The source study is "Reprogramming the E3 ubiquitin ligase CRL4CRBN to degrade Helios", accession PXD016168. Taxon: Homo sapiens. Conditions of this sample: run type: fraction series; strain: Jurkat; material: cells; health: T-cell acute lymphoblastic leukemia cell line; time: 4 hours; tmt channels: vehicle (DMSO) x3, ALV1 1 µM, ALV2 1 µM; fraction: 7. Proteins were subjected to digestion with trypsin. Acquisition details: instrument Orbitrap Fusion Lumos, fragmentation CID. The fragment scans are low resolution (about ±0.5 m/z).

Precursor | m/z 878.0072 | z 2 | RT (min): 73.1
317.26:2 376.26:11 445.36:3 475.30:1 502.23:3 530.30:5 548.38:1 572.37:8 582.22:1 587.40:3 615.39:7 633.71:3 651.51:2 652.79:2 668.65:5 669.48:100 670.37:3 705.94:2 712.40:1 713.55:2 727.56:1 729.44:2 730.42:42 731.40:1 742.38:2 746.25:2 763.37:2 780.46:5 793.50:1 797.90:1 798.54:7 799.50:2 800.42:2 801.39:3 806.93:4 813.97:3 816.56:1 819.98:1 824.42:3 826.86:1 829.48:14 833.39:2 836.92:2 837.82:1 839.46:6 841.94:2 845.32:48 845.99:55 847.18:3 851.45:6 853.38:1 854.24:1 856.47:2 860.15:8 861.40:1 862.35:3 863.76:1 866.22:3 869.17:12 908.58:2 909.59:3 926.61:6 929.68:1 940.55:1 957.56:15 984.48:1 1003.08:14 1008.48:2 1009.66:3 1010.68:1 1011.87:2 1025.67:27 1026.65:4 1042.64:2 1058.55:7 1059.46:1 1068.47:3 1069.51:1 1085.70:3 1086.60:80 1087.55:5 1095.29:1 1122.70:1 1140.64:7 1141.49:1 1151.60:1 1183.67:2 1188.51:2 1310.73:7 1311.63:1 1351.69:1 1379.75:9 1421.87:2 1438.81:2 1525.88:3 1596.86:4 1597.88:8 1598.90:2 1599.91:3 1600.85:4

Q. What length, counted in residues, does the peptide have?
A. It contains 12 residues.

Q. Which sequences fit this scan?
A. [TMT6plex]-SQGLDVQEPPVK[TMT6plex]
How sure: very high
Other candidates: none in contention

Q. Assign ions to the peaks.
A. y4 (669.48) | b8 (1086.60) | b5 (730.42) | y7 (1025.67) | b7 (957.56) | b6 (829.48) | prec-H2O++ (869.17) | y1 (376.26) | b11 (1379.75) | y3 (572.37) | y8 (1140.64) | y5 (798.54) | b4 (615.39) | a8 (1058.55) | y10 (1310.73) | y6 (926.61) | b8 isotope (1087.55) | y5-H2O (780.46) | y7 isotope (1026.65) | y6-NH3 (909.59) | a4 (587.40) | b2 (445.36) | b3 (502.23) | y4 isotope (670.37) | b9 (1183.67) | y5 isotope (799.50) | y10 isotope (1311.63) | y8 isotope (1141.49) | b5 isotope (731.40)

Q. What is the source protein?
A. Centrosomal protein of 152 kDa (CEP152, O94986), residues 1552 to 1563.

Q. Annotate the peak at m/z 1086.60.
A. Assignment for m/z 1086.60: b8, i.e. the first 8 residues (SQGLDVQE), charge 1+.

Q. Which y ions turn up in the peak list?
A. y1, y3, y4, y5, y6, y7, y8 and y10.